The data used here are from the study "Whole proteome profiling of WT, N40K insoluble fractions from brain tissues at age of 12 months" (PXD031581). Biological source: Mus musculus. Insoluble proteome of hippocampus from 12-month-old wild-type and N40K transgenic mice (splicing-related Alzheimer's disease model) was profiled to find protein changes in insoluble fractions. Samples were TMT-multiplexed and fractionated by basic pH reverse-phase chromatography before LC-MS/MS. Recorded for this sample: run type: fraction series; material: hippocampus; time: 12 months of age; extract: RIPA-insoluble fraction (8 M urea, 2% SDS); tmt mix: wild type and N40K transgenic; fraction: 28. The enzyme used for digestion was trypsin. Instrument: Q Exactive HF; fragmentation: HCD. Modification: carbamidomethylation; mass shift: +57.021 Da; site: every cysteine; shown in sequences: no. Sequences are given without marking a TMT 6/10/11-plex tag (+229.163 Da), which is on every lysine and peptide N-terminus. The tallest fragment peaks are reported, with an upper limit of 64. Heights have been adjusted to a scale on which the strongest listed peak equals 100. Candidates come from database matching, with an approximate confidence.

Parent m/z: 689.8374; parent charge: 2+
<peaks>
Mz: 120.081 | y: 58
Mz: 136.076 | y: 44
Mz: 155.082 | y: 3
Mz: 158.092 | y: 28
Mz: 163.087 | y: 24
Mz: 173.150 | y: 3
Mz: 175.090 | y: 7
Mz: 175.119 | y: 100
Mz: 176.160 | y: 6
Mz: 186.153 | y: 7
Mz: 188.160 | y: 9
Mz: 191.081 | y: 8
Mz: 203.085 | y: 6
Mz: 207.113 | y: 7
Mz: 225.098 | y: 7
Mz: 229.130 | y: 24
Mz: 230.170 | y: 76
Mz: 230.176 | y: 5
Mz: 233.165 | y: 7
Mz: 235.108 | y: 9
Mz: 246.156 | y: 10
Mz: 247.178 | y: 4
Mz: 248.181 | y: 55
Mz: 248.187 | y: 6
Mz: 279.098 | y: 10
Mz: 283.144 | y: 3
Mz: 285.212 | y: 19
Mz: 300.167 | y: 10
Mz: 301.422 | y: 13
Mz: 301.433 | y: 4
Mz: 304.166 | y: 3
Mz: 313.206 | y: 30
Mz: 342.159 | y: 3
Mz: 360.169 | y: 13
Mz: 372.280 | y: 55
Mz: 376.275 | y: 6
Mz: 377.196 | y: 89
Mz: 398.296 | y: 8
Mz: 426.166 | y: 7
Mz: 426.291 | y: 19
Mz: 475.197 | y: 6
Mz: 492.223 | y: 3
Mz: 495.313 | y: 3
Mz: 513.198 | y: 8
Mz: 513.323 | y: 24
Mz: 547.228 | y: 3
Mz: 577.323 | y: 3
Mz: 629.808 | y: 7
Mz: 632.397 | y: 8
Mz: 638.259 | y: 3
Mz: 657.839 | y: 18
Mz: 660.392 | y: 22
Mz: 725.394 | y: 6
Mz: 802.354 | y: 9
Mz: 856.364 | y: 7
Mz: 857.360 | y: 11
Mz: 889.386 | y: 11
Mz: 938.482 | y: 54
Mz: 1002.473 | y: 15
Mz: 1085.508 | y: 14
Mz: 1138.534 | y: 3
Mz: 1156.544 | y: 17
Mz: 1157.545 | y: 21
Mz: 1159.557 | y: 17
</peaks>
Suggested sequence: M(+15.99)ISFYDMAR (99%)
Modifications: oxidation on M1
Molecular formula: C58[13C]4H96N13[15N]O17S2
Monoisotopic mass: 1377.6624 Da
Error: -1.5 ppm
Protein: V-type proton ATPase catalytic subunit A (Atp6v1a, P50516)
Position in protein: 544-552
Termini: one end was not made by the enzyme
Marked peaks: y1+ = 175.119; y3+ = 377.196; whole tag = 230.170; imm. F = 120.081; b6-CH4SO+ = 938.482; imm. Y = 136.076; y1-NH3+ = 158.092; y2-NH3+ = 229.130; b3-CH4SO+ = 513.323; b4-CH4SO+ = 660.392; b2-CH4SO+ = 426.291; parent-CH4SO++ = 657.839; b6+ = 1002.473; y3-NH3+ = 360.169; y7+ = 889.386; y2+ = 246.156; y6+ = 802.354; int(SFYD) = 513.198; int(FYD) = 426.166; y4-NH3+ = 475.197; y4+ = 492.223; y5-NH3+ = 638.259; b3+ = 577.323